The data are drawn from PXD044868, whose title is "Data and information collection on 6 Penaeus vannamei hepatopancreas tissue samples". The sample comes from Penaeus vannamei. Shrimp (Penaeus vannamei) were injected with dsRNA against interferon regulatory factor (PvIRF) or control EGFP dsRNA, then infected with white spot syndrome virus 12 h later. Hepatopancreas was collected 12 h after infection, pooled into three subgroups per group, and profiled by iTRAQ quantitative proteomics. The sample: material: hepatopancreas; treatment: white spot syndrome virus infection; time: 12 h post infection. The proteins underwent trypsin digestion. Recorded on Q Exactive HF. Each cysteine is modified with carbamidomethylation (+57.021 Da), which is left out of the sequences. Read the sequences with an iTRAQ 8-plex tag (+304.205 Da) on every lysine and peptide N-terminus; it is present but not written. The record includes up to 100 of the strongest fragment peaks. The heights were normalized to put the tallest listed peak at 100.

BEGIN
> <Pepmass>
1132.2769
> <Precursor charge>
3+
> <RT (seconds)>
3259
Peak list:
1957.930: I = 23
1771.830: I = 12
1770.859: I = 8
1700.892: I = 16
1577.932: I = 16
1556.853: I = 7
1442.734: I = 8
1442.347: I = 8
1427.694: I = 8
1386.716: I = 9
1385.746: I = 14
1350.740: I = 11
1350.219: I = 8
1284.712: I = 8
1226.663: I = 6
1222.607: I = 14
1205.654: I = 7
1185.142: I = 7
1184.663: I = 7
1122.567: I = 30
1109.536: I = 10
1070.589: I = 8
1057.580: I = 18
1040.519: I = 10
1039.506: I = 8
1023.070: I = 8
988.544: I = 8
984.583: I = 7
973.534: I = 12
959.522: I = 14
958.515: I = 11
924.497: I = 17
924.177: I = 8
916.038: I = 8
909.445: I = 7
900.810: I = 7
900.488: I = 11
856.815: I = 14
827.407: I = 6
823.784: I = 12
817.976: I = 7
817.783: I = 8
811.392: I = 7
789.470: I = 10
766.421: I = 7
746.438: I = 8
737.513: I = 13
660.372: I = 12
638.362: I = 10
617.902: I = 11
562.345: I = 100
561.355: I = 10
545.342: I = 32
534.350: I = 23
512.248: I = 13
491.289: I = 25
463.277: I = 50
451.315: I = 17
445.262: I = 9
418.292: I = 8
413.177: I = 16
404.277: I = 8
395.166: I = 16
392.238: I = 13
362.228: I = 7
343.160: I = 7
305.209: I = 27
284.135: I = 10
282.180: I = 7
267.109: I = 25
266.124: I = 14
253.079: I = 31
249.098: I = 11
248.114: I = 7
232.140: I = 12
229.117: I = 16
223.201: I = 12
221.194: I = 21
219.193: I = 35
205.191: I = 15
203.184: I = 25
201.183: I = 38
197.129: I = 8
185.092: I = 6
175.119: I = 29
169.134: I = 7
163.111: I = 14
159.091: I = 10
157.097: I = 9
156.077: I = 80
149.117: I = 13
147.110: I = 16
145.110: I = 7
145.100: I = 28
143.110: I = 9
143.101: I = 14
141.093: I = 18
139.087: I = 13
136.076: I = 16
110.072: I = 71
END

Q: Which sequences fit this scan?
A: KVEVGLVEDGPVHGDLDTVMALVEQH (confident)

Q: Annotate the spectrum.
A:
110.072 imm(H)
156.077 y1
248.114 y4-NH3^2+
266.124 y2-H2O
267.109 y2-NH3
284.135 y2
395.166 y3-H2O
413.177 y3
512.248 y4
561.355 b5^2+
617.902 b6^2+
737.513 b1
789.470 b9^2+
817.976 b10^2+
827.407 y7
909.445 y17^2+
916.038 b12^2+
984.583 b13^2+
1070.589 b15^2+
1184.663 b17^2+
1226.663 b18-NH3^2+
1284.712 b19^2+
1350.219 b20^2+
1385.746 b21^2+
1427.694 y13
1577.932 b9

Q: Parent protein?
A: Dystonin (C7M84_001424, A0A423TTR8), residues 3447 to 3472.

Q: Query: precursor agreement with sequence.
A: By calculation the m/z is 1132.2761, which means an error of +0.7 ppm.

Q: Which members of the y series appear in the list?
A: y1, y2, y3, y4, y7, y13 and y17.